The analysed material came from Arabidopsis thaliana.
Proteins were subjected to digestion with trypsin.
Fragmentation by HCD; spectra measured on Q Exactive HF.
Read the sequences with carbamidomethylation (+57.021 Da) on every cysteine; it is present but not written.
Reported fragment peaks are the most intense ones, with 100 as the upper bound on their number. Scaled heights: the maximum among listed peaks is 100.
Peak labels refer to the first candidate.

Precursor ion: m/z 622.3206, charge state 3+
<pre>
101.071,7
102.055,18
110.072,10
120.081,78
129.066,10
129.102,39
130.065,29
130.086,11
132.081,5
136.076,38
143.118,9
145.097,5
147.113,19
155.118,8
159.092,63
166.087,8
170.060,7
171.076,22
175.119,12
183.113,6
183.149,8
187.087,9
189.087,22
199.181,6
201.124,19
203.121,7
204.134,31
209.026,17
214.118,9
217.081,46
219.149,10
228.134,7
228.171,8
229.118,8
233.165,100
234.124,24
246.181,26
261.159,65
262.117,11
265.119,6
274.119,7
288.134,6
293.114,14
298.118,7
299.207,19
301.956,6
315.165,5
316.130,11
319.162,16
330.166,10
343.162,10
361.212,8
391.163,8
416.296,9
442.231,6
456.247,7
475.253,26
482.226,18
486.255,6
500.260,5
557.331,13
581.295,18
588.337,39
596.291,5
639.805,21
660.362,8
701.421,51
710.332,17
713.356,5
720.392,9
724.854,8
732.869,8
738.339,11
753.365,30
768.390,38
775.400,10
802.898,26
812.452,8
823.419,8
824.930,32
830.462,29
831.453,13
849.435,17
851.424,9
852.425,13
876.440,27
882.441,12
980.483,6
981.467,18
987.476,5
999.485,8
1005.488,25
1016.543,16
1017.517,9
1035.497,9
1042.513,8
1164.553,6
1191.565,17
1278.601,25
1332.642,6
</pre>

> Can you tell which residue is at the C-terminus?
Arginine [R].

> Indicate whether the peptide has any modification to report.
No reportable modification.

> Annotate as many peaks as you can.
102.055: E immonium, 120.081: F immonium, 159.092: W immonium, 175.119: y1, 214.118: VGG internal, 228.134: GGI internal, 233.165: a2, 261.159: b2, 315.165: GGIS internal, 416.296: y3, 486.255: EDKL internal, 596.291: y9(2+), 639.805: y10(2+), 660.362: y5, 724.854: y12(2+), 753.365: y13(2+), 775.400: y6, 802.898: y14(2+), 876.440: y7, 987.476: y8-18, 1005.488: y8, 1191.565: y9, 1278.601: y10

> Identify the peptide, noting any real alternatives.
LFVGGISWETDEDKLR
Match confidence: 99%
Probably co-isolated: VKETVYEWELLNDVK, 3+, precursor 622.33. Ions: 147.113: y1, 228.171: b2, 246.181: y2, 475.253: y4, 557.331: b5, 588.337: y5, 701.421: y6, 720.392: b6, 830.462: y7, 849.435: b7, 1016.543: y8, 1164.553: b9